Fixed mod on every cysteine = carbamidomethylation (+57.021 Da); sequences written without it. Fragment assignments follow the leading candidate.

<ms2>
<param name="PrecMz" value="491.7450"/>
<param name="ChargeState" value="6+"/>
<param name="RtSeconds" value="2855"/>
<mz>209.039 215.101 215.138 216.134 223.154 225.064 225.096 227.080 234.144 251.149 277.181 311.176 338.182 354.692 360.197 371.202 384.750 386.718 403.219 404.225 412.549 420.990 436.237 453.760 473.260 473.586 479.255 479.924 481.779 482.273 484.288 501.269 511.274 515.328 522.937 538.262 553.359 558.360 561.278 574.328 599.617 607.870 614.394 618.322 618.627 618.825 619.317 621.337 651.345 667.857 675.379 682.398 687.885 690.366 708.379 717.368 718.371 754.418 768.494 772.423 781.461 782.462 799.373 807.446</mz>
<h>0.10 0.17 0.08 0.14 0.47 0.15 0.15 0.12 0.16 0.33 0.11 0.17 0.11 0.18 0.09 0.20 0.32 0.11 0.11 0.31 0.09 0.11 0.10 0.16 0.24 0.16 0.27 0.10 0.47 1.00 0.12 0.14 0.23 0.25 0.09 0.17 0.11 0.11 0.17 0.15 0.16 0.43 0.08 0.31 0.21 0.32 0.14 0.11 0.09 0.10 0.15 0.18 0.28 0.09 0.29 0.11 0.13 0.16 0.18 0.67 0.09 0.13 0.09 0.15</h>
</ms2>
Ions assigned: 215.10 -> internal DV; 216.13 -> y2-H2O; 223.15 -> a2; 225.10 -> internal SH; 234.14 -> y2; 251.15 -> b2; 311.18 -> y5^2; 338.18 -> internal HVT; 354.69 -> b7^2; 371.20 -> y3; 404.23 -> y7^2; 412.55 -> b11^3; 453.76 -> y8^2; 479.26 -> b13^3; 484.29 -> y4; 501.27 -> b9^2; 511.27 -> y9^2; 522.94 -> b14^3; 538.26 -> b5; 561.28 -> b15^3; 599.62 -> b16^3; 618.32 -> b11^2; 618.63 -> b17^3; 618.83 -> b11^2+i; 651.35 -> b6; 667.86 -> b12^2; 718.37 -> b13^2; 807.45 -> y7
Possible identities:
- HIESAIGHRPHVTMDDGADVVSHLHSK - firm, 99%
Molecular formula: C125H197N41O40S
Error: -3.3 ppm
Share of listed intensity explained: 42%
Backbone bonds with an ion: 19 of 26
Protein match: Adenosylhomocysteinase (ahcY, A0A0K2G8F8)
Residues: 110-136
Species: Nitrospira moscoviensis
Observed mass: 2944.426 Da

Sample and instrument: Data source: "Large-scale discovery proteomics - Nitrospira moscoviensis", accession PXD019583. Sample organism: Nitrospira moscoviensis. Recorded for this sample: run type: fraction series; strain: M-1; genome: NZ_CP011801.1; material: cells; medium: NOB mineral salts medium with nitrite; setting: membrane bioreactor, steady state; extract: soluble protein fraction, high pH reversed-phase fractionated; fraction: high pH fraction 6. Enzyme used for proteolysis: trypsin. Data were collected on Q Exactive.